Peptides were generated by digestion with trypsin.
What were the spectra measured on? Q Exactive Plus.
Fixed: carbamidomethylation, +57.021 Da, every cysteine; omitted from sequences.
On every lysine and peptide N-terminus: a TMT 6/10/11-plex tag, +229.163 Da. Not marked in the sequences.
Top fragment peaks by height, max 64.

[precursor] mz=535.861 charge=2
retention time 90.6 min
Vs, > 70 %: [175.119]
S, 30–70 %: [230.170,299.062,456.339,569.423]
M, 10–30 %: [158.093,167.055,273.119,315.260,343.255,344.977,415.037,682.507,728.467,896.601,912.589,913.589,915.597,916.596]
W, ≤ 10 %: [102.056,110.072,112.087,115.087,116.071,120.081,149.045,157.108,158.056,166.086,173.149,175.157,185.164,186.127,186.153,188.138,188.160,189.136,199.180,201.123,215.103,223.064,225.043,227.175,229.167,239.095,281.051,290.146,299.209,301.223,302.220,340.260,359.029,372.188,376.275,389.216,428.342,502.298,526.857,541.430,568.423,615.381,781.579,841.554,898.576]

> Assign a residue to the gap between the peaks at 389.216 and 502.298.
The distance between the peaks is 113.082, which fits the residue mass of leucine or isoleucine (L/I), 113.084.

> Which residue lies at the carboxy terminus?
R = arginine.

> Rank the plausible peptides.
{"LIIIVDR": "confident"}

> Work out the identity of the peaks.
m/z 175.119: y1+
m/z 230.170: tag ion
m/z 569.423: b3+
m/z 456.339: b2+
m/z 343.255: b1+
m/z 682.507: b4+
m/z 728.467: y6+
m/z 315.260: a1+
m/z 896.601: b6+
m/z 273.119: y2-NH3+
m/z 158.093: y1-NH3+
m/z 227.175: int. II
m/z 112.087: imm(R-NH3)
m/z 615.381: y5+
m/z 199.180: int. II-CO
m/z 372.188: y3-NH3+
m/z 781.579: b5+
m/z 502.298: y4+
m/z 340.260: int. III
m/z 290.146: y2+
m/z 428.342: a2+
m/z 389.216: y3+
m/z 541.430: a3+
m/z 526.857: parent-H2O++
m/z 215.103: int. VD
m/z 157.108: y1-H2O+

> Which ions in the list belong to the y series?
y1, y2, y3, y4, y5 and y6.